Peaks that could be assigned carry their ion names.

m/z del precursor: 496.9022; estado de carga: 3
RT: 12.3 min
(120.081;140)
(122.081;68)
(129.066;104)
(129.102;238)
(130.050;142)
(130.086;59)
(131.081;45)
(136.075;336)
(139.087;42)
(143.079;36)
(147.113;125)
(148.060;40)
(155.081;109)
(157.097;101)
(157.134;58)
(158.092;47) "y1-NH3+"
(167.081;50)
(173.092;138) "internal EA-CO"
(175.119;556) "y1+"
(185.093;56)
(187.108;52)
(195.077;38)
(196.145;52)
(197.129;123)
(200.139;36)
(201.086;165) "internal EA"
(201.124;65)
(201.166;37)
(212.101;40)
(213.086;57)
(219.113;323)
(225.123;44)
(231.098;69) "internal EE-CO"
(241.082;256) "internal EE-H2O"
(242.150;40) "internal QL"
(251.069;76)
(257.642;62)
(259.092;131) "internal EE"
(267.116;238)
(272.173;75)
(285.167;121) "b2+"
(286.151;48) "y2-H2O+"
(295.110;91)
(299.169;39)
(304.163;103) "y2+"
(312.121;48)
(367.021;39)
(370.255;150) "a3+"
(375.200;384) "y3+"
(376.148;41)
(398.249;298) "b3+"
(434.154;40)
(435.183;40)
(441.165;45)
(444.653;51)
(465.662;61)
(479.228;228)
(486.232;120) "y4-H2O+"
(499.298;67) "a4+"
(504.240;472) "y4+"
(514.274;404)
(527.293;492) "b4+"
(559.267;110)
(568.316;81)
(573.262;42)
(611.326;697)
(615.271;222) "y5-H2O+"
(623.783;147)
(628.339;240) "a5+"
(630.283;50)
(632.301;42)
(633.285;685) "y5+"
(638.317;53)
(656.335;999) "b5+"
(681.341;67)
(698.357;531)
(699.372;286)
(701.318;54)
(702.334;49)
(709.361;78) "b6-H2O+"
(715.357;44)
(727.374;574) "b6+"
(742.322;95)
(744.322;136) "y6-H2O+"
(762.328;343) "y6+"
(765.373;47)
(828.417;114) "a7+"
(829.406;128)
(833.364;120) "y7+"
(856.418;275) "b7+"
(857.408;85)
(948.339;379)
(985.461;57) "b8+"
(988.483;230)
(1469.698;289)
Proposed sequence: RQLEEAEEEAQ(+0.98)R (very high, 99%)
Chemical formula: C59H97N19O26 | Precursor mass error: -0.3 ppm | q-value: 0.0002 | Source protein: Myosin-9 (MYH9, P35579) | Residues: 1877-1888 | Species: Homo sapiens

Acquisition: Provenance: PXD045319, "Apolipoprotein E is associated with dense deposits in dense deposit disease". Species: Homo sapiens. Conditions of this sample: material: laser-microdissected glomeruli (FFPE kidney biopsy). The proteins were cleaved with trypsin.